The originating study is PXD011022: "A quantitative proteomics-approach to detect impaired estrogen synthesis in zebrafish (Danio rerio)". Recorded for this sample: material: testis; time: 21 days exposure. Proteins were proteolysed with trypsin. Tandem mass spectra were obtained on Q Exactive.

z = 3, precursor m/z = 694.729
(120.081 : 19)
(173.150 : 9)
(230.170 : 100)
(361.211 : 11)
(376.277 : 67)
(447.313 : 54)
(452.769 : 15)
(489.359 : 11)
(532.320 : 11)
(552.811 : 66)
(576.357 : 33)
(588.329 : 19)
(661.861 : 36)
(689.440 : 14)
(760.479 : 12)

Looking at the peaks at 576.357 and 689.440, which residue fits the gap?
The residue mass of leucine or isoleucine (L/I) is 113.084, which matches the gap of 113.083.

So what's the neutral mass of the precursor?
Take the m/z, subtract 1.00728, multiply what remains by 3, and you get 2081.165 Da.

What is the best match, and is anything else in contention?
[TMT6plex]-MK[TMT6plex]GEAEAFALEAK[TMT6plex]
Confidence: high

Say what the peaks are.
y1 376.277
y2 447.313
y3 576.357
y4 689.440
y5 760.479
b1 361.211
b4^2+ 452.769
b6^2+ 552.811
b7^2+ 588.329
b8^2+ 661.861
imm(F) 120.081
tag ion 230.170